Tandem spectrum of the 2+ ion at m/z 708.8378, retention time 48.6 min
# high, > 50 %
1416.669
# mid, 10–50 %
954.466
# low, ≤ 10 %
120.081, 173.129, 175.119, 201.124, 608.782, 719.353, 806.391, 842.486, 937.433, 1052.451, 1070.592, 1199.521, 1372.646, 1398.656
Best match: TVFDMSGQGRYR (90%)
Modifications: none
Elemental formula: C60H93N19O19S
Precursor mass error: -0.4 ppm
Matched intensity: 91%
Bond coverage: 3 of 11
Precursor neutral mass: 1415.661 Da
Residues whose order the peaks leave open: T1-V2, F3-D4, M5-Y11
Peak assignments: 120.08 immonium F, 173.13 a2, 175.12 y1, 201.12 b2, 608.78 y10(2+), 719.35 y6-NH3, 806.39 y7-NH3, 937.43 y8-NH3, 954.47 y8, 1052.45 y9-NH3, 1199.52 y10-NH3, 1416.67 precursor

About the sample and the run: The specimen is from Homo sapiens. Sample details: extract: MHC class I immunoprecipitated peptides. The workflow contained no protease digestion step. Instrument = orbitrap.